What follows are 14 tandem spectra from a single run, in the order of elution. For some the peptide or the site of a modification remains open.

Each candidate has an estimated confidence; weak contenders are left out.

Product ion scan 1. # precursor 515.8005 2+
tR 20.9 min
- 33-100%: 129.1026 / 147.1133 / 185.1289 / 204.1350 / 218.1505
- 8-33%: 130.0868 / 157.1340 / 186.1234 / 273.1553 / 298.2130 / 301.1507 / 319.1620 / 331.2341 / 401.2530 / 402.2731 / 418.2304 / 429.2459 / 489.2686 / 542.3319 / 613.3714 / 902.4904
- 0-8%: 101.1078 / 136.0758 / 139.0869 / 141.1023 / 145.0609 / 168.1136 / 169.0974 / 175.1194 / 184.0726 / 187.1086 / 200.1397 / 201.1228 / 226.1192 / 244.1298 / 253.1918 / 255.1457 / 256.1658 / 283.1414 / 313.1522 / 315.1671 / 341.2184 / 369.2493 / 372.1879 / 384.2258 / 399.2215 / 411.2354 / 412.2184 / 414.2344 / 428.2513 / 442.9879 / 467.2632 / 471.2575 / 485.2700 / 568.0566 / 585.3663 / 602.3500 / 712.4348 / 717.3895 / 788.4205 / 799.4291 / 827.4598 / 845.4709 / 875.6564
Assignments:
129.1026 → y1-H2O+
204.1350 → y2+
185.1289 → internal IA
147.1133 → y1+
319.1620 → y3+
130.0868 → y1-NH3+
489.2686 → y5+
902.4904 → y10+
301.1507 → y3-H2O+
418.2304 → y4+
613.3714 → b7+
157.1340 → internal IA-CO
273.1553 → b3+
401.2530 → a5+
542.3319 → b6+
186.1234 → b2+
429.2459 → b5+
602.3500 → y6+
244.1298 → internal SGV
169.0974 → b2-NH3+
101.1078 → a1+
187.1086 → y2-NH3+
712.4348 → b8+
827.4598 → b9+
414.2344 → b9++
471.2575 → y5-H2O+
313.1522 → b4-NH3+
168.1136 → b2-H2O+
411.2354 → b5-H2O+
412.2184 → b5-NH3+
226.1192 → internal SGV-H2O
145.0609 → internal GS
255.1457 → b3-H2O+
399.2215 → internal IAVD
845.4709 → y9+
341.2184 → internal GVIA
Likeliest peptide: KGSGVIAVDGK
ID confidence: very high, 99%
Calculated mass: 1029.5819 Da | Bond coverage: 9 of 10 | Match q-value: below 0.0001 | Order taken from the database: G4-V5

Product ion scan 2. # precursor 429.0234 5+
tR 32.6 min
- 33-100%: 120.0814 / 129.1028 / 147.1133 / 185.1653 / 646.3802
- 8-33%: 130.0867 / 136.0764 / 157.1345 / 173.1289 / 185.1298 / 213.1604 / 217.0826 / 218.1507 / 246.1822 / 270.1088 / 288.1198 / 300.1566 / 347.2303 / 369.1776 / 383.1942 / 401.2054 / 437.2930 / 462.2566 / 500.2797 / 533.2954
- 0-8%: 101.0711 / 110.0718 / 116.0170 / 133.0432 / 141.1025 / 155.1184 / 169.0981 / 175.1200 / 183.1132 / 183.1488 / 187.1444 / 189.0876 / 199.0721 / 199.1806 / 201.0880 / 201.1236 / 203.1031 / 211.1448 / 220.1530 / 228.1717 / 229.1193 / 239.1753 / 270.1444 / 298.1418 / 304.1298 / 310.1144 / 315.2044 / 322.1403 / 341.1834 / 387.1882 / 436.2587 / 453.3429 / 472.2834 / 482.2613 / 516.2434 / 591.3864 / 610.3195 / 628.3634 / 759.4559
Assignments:
120.0814 → imm F
129.1028 → y1-H2O+
147.1133 → y1+
130.0867 → y1-NH3+
300.1566 → internal VEA
218.1507 → y2+
201.1236 → y2-NH3+
110.0718 → imm H
133.0432 → imm C(cam)
101.0711 → imm Q
315.2044 → y3+
482.2613 → b5-NH3+
610.3195 → b6-NH3+
310.1144 → internal HGD
228.1717 → b2+
211.1448 → b2-NH3+
Likeliest peptide: KVEAAQFVEKHGDQVC[+57.0215]PAK
ID confidence: low, 60%
Likely co-fragmented peptide: VIIADTVK/2 at m/z 429.77, with b2+ 213.1604, y2+ 246.1822, y3+ 347.2303, y4+ 462.2566, y5+ 533.2954, y6+ 646.3802, y7+ 759.4559

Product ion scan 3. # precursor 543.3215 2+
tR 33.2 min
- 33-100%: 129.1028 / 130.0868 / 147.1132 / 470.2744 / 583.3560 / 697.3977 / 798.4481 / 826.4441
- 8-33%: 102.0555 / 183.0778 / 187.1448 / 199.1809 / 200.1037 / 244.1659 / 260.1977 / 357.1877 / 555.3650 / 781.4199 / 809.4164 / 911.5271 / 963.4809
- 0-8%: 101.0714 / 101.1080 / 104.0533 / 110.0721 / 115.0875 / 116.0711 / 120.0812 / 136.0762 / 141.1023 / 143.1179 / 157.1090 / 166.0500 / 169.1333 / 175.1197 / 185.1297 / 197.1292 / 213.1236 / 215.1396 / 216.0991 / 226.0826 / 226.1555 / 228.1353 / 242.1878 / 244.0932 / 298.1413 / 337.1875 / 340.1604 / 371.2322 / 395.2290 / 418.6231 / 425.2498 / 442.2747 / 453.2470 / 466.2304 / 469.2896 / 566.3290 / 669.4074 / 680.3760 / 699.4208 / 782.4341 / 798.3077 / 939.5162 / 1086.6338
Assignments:
826.4441 → b7+
798.4481 → a7+
697.3977 → b6+
147.1132 → y1+
129.1028 → y1-H2O+
130.0868 → y1-NH3+
470.2744 → b4+
583.3560 → b5+
102.0555 → imm E
357.1877 → b3+
260.1977 → y2+
555.3650 → a5+
911.5271 → y8-H2O+
809.4164 → b7-NH3+
680.3760 → b6-NH3+
226.0826 → internal NE-H2O
244.0932 → internal NE
669.4074 → a6+
442.2747 → a4+
340.1604 → b3-NH3+
453.2470 → b4-NH3+
566.3290 → b5-NH3+
371.2322 → y3-H2O+
939.5162 → b8+
242.1878 → y2-H2O+
228.1353 → internal LN
216.0991 → internal NE-CO
101.1080 → imm K
Likeliest peptide: RAEILNEIK
ID confidence: very high, 99%
Calculated mass: 1084.6241 Da | Bond coverage: 6 of 8 | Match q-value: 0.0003 | Order taken from the database: R1-E3

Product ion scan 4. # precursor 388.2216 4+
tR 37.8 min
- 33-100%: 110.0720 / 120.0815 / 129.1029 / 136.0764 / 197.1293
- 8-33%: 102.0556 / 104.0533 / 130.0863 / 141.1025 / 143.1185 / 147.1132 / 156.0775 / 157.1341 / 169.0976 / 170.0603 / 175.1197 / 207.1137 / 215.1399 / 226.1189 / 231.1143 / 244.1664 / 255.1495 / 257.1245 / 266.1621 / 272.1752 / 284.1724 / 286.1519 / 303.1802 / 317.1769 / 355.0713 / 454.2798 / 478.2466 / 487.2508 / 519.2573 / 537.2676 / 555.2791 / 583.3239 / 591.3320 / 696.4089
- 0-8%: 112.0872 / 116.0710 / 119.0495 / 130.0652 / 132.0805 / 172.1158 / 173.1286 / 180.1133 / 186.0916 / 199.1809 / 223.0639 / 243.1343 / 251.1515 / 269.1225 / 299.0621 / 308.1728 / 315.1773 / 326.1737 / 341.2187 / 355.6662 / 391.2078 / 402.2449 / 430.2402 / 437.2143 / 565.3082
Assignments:
110.0720 → imm H
129.1029 → y1-H2O+
102.0556 → a1+
555.2791 → b5-H2O+
284.1724 → y2+
215.1399 → a2+
130.0863 → y1-NH3+
266.1621 → y2-H2O+
147.1132 → y1+
696.4089 → y6+
454.2798 → y4+
583.3239 → y5+
565.3082 → y5-H2O+
437.2143 → internal EGIH
308.1728 → internal GIH
243.1343 → b2+
Likeliest peptide: EIDKSPAILEGIHK
ID confidence: high, 90%
Calculated mass: 1548.8512 Da | Bond coverage: 6 of 13 | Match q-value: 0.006 | Order taken from the database: E1-I2, D3-I8, G11-I12

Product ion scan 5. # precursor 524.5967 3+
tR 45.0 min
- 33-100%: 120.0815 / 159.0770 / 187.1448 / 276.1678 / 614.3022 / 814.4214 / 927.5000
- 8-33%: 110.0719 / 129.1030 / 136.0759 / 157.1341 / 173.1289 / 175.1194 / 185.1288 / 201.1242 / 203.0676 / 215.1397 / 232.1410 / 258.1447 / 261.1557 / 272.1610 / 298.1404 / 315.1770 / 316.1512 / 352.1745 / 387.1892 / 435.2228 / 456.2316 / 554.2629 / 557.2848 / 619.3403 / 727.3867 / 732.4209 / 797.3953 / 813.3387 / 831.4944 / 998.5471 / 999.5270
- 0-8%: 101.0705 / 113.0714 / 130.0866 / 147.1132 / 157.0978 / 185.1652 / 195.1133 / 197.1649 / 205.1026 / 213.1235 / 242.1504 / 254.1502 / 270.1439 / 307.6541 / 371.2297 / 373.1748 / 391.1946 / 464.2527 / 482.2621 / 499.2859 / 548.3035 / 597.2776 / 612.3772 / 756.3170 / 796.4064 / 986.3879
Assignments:
120.0815 → imm F
276.1678 → y2+
813.3387 → y7+
554.2629 → y4+
175.1194 → y1+
258.1447 → b2+
136.0759 → imm Y
499.2859 → b4+
371.2297 → b3+
101.0705 → imm Q
391.1946 → y3+
482.2621 → b4-NH3+
612.3772 → b5+
756.3170 → y6+
Likeliest peptide: KELQIFGSDYDTR
ID confidence: very high, 99%
Calculated mass: 1570.7627 Da | Bond coverage: 10 of 12 | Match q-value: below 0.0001 | Order taken from the database: K1-E2, S8-D9
Likely co-fragmented peptide: TGVDSLAISIGTSHGR/3 at m/z 524.28, with b2+ 159.0770, y2+ 232.1410, b4+ 373.1748, y4+ 456.2316, y6+ 614.3022, y7+ 727.3867, y8+ 814.4214, y9+ 927.5000

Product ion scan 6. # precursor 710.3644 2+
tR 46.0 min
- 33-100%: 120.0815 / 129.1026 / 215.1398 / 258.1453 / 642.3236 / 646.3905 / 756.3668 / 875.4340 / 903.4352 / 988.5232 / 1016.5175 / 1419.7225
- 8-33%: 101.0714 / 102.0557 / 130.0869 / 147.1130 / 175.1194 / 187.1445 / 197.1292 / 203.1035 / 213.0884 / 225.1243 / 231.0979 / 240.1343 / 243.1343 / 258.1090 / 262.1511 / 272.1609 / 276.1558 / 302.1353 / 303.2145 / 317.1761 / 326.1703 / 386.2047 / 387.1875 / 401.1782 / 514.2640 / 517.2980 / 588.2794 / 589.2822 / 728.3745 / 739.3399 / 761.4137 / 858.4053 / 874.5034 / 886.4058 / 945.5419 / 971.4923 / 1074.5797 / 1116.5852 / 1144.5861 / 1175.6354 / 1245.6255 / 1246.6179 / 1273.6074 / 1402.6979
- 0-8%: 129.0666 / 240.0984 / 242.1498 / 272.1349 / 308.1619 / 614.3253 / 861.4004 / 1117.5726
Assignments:
756.3668 → b6+
903.4352 → b7+
120.0815 → imm F
875.4340 → a7+
988.5232 → a8+
1016.5175 → b8+
129.1026 → y1-H2O+
1419.7225 → p+
642.3236 → b5+
258.1453 → y2-H2O+
147.1130 → y1+
387.1875 → y3-NH3+
130.0869 → y1-NH3+
101.0714 → imm Q
514.2640 → b4+
401.1782 → b3+
386.2047 → y3-H2O+
102.0557 → imm E
276.1558 → y2+
1116.5852 → a9+
1144.5861 → b9+
1273.6074 → b10+
1246.6179 → y10-H2O+ iso1
1245.6255 → y10-H2O+
728.3745 → a6+
739.3399 → b6-NH3+
886.4058 → b7-NH3+
258.1090 → internal QE
517.2980 → y4+
242.1498 → internal LQ
240.0984 → internal QE-H2O
272.1349 → b2+
614.3253 → a5+
Likeliest peptide: RDELQNFLQEK
ID confidence: very high, 99%
Calculated mass: 1418.7154 Da | Bond coverage: 9 of 10 | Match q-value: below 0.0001 | Order taken from the database: R1-D2
Likely co-fragmented peptide: ELTEALDTLEKR/2 at m/z 709.38, with y1+ 175.1194, b2+ 243.1343, y2+ 303.2145, y5+ 646.3905, y6+ 761.4137, y7+ 874.5034, y8+ 945.5419, y9+ 1074.5797, y10+ 1175.6354

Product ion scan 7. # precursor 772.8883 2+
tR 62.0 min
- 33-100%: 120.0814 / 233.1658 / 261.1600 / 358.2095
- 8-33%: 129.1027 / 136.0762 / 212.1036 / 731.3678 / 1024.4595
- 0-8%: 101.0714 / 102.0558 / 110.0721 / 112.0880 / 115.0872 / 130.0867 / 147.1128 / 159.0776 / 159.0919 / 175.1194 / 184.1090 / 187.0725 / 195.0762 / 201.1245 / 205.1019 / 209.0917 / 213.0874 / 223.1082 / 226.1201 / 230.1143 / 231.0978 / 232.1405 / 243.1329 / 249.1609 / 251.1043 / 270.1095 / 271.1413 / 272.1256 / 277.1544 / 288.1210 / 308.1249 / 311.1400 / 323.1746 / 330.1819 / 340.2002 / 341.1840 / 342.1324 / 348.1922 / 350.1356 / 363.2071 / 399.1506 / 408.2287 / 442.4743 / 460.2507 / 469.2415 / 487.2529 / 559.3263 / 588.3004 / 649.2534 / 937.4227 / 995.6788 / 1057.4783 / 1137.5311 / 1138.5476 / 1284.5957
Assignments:
120.0814 → imm F
233.1658 → a2+
261.1600 → b2+
358.2095 → y3+
136.0762 → imm Y
1024.4595 → y9+
212.1036 → internal PN
129.1027 → y1-H2O+
469.2415 → y4-H2O+
937.4227 → y8+
408.2287 → b3+
330.1819 → internal FLS-H2O
147.1128 → y1+
341.1840 → y3-NH3+
487.2529 → y4+
340.2002 → y3-H2O+
588.3004 → y5+
348.1922 → internal FLS
213.0874 → internal ET-H2O
130.0867 → y1-NH3+
201.1245 → internal LS
1137.5311 → y10+
102.0558 → imm E
187.0725 → internal GE
350.1356 → internal YGE
270.1095 → internal GET-H2O
231.0978 → internal ET
288.1210 → internal GET
223.1082 → internal SY-CO
251.1043 → internal SY
159.0776 → internal GE-CO
184.1090 → internal PN-CO
308.1249 → internal SYG
Likeliest peptide: FLFLSYGETEPNK
ID confidence: very high, 99%
Calculated mass: 1543.7559 Da | Bond coverage: 8 of 12 | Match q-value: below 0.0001 | Order taken from the database: F1-L2, Y6-E8, P11-N12

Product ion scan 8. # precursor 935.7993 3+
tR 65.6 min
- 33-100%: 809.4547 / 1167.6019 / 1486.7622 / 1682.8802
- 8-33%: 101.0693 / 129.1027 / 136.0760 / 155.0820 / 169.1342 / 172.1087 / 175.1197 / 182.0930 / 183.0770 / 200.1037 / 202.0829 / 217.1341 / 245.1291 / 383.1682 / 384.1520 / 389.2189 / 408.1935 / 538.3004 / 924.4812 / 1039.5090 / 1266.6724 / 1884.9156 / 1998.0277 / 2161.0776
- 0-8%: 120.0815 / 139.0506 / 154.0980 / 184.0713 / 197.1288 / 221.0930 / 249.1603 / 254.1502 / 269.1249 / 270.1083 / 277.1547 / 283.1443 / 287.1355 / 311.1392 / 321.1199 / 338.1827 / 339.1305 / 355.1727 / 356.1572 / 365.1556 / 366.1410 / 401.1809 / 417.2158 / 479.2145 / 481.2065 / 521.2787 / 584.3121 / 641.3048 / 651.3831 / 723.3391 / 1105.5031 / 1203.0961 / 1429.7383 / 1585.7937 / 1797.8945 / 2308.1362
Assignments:
1682.8802 → y15+
1486.7622 → y13+
1167.6019 → y10+
809.4547 → y7+
1039.5090 → y9+
217.1341 → internal PF-CO
245.1291 → internal PF
924.4812 → y8+
408.1935 → internal PFY
136.0760 → imm Y
1266.6724 → y11+
200.1037 → b2+
2161.0776 → y19+
172.1087 → a2+
1998.0277 → y18+
384.1520 → b4-NH3+
169.1342 → internal PV-CO
202.0829 → internal SN
383.1682 → b4-H2O+
183.0770 → b2-NH3+
101.0693 → a1+
538.3004 → y4+
175.1197 → y1+
182.0930 → b2-H2O+
1429.7383 → y12+
723.3391 → internal PFYLSD
417.2158 → internal PVGY
254.1502 → internal PVG
269.1249 → b3-H2O+
584.3121 → y10++
481.2065 → b5-NH3+
120.0815 → imm F
197.1288 → internal PV
249.1603 → internal YL-CO
283.1443 → internal FY-CO
479.2145 → internal YLSD
1203.0961 → y21++
2308.1362 → y20+
287.1355 → b3+
1105.5031 → b10-H2O+
311.1392 → internal FY
521.2787 → y4-NH3+
277.1547 → internal YL
651.3831 → y5+
184.0713 → internal SN-H2O
1797.8945 → y16+
401.1809 → b4+
338.1827 → y2+
270.1083 → b3-NH3+
221.0930 → internal GY
Likeliest peptide: QASNPFYLSDPVGYVKDDGTISIYR
ID confidence: very high, 99%
Calculated mass: 2804.3657 Da | Bond coverage: 19 of 24 | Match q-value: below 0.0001 | Order taken from the database: Q1-A2, L8-S9, P11-V12, G19-T20, S22-I23

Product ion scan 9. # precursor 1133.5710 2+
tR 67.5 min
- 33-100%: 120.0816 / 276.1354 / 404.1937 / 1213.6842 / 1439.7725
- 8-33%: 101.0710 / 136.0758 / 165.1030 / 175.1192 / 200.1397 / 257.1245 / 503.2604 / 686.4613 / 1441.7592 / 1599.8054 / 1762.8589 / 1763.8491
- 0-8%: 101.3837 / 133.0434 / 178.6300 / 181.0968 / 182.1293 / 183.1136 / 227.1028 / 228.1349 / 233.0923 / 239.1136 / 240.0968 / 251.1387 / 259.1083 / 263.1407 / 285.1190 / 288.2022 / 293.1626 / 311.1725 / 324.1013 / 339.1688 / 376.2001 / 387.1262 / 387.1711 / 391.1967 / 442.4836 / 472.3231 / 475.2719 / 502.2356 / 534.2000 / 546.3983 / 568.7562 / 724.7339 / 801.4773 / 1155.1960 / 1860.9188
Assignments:
1439.7725 → y13+
276.1354 → b2+
404.1937 → b3+
120.0816 → imm F
1213.6842 → y11+
686.4613 → y6+
1763.8491 → y15+ iso1
1762.8589 → y15+
101.0710 → imm Q
1599.8054 → y14+
136.0758 → imm Y
175.1192 → y1+
503.2604 → b4+
257.1245 → internal QQ
200.1397 → internal QV-CO
228.1349 → internal QV
391.1967 → internal QVY
259.1083 → b2-NH3+
801.4773 → y7+
133.0434 → imm C(cam)
288.2022 → y2+
387.1711 → b3-NH3+
472.3231 → y4+
227.1028 → internal PE
263.1407 → internal VY
376.2001 → a3+
324.1013 → internal YC[+57.0215]
Likeliest peptide: FQQVYC[+57.0215]PEPSVEDTIAILR selected as M+1
ID confidence: high, 90%
Calculated mass: 2264.1147 Da | Bond coverage: 11 of 18 | Order taken from the database: F1-Q2, P7-E8, P9-E12, T14-I15, A16-I17

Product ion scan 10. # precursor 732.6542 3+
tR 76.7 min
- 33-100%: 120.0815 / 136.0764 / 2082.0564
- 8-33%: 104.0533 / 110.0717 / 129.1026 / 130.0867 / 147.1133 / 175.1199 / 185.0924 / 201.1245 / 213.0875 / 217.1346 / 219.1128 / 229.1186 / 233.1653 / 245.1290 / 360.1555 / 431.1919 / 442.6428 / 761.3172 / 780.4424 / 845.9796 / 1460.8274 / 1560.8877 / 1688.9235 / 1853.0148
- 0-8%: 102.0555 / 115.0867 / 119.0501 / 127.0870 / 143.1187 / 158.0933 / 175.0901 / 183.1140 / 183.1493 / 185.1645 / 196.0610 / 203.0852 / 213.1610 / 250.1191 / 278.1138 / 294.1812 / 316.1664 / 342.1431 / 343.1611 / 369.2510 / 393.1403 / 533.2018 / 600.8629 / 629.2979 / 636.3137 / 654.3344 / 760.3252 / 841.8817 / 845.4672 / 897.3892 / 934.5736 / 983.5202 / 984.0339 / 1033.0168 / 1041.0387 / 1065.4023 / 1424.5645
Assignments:
120.0815 → imm F
136.0764 → imm Y
129.1026 → y1-H2O+
185.0924 → a2+
213.0875 → b2+
147.1133 → y1+
360.1555 → b3+
110.0717 → imm H
104.0533 → imm M
130.0867 → y1-NH3+
761.3172 → y12++
431.1919 → b4+
294.1812 → y2+
342.1431 → b3-H2O+
760.3252 → y6+
316.1664 → internal PFA
897.3892 → y7+
1424.5645 → y11+
629.2979 → y5+
Likeliest peptide: DPFAMLPFC[+57.0215]GYHMGDYFK
ID confidence: very high, 99%
Calculated mass: 2194.9315 Da | Bond coverage: 10 of 17 | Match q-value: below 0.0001 | Order taken from the database: D1-P2, M5-L6, F8-Y11, G14-Y16

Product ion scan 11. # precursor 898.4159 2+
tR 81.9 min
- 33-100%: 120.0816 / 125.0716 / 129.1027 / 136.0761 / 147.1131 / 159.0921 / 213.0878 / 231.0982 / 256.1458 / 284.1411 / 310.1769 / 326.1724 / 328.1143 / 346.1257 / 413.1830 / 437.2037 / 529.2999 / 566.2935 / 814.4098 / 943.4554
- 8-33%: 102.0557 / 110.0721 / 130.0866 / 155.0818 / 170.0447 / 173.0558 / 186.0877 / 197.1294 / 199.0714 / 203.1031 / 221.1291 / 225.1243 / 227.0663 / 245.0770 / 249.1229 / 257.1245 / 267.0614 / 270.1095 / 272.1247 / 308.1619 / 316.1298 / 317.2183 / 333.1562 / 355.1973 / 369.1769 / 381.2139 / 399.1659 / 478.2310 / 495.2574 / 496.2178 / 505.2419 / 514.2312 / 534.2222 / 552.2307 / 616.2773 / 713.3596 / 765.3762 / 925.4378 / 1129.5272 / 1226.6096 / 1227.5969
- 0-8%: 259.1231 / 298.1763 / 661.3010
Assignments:
256.1458 → internal PW-CO
284.1411 → internal PW
346.1257 → internal TED
120.0816 → imm F
943.4554 → y8+
231.0982 → internal TE
326.1724 → b3+
310.1769 → y2+
147.1131 → y1+
814.4098 → y7+
213.0878 → internal DP
413.1830 → internal PWE
566.2935 → y5+
159.0921 → imm W
136.0761 → imm Y
129.1027 → y1-H2O+
437.2037 → b4-H2O+
328.1143 → internal TED-H2O
102.0557 → imm E
495.2574 → y4+
1129.5272 → y9+
130.0866 → y1-NH3+
225.1243 → b2+
308.1619 → b3-H2O+
381.2139 → y3+
713.3596 → y6+
203.1031 → internal TE-CO
197.1294 → a2+
552.2307 → b5-H2O+
186.0877 → internal AN
514.2312 → internal PWET
478.2310 → y4-NH3+
245.0770 → internal ED
925.4378 → y8-H2O+
399.1659 → internal DPW
333.1562 → internal FAN
227.0663 → internal ED-H2O
316.1298 → internal WE
249.1229 → internal TF
257.1245 → internal ANA
221.1291 → internal TF-CO
661.3010 → internal PWETF
298.1763 → a3+
Likeliest peptide: [-17.0265]-QLTEDPWETFANAYK
ID confidence: very high, 99%
Calculated mass: 1794.8101 Da | Bond coverage: 11 of 14 | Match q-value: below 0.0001 | Order taken from the database: Q1-L2, E4-P6

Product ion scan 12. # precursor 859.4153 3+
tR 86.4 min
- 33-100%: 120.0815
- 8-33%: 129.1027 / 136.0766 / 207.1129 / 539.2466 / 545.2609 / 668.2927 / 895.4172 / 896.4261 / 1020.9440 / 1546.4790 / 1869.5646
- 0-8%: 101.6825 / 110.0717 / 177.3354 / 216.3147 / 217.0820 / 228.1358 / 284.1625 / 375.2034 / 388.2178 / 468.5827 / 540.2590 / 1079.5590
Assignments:
120.0815 → imm F
129.1027 → y1-H2O+
545.2609 → b5+
668.2927 → y6+
539.2466 → y5+
895.4172 → y8+
375.2034 → internal NFL
284.1625 → b3-H2O+
228.1358 → internal NL
217.0820 → internal SE
388.2178 → y4-CH4SO+
Likeliest peptide: STLENFLSENVASFAANLESM[+15.9949]TGK
ID confidence: low, 60%

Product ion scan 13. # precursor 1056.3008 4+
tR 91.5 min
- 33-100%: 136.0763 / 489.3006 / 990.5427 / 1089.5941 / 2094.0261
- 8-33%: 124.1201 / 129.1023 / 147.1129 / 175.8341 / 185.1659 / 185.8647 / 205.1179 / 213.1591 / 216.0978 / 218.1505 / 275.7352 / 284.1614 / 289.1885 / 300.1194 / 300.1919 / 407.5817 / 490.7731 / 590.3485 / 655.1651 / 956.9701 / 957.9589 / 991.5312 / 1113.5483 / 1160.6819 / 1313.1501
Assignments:
990.5427 → y10+
136.0763 → imm Y
1089.5941 → y11+
489.3006 → y5+
185.1659 → a2+
1313.1501 → b24-NH3++
590.3485 → y6+
1113.5483 → b20++
300.1919 → b3+
213.1591 → b2+
216.0978 → internal NT
289.1885 → y3+
956.9701 → b17++
147.1129 → y1+
218.1505 → y2+
129.1023 → y1-H2O+
Likeliest peptide: LVSLVTHEENTKIDDM[+15.9949]ALSIVSETISQYVGTELTSLAAK
ID confidence: high, 90%
Calculated mass: 4221.1614 Da | Bond coverage: 11 of 38 | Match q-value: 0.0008 | Order taken from the database: L1-V2, L4-A17, L18-I20, V21-Y28, G30-L33, S35-L36

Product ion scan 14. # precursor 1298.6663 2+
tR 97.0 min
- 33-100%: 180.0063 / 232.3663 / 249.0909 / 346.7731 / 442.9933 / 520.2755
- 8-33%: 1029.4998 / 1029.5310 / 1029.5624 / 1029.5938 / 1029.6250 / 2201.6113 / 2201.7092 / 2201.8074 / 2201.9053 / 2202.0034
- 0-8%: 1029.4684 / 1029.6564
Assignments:
249.0909 → b2+
520.2755 → y4+
1029.5624 → y9+
Likeliest peptide: M[+15.9949]TYLEELLGTDALTPADLIEMIK
ID confidence: low, 60%

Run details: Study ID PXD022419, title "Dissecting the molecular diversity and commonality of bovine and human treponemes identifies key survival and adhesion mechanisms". The sample: material: cell pellet. Digestion of the proteins employed trypsin. These spectra were measured on Q Exactive.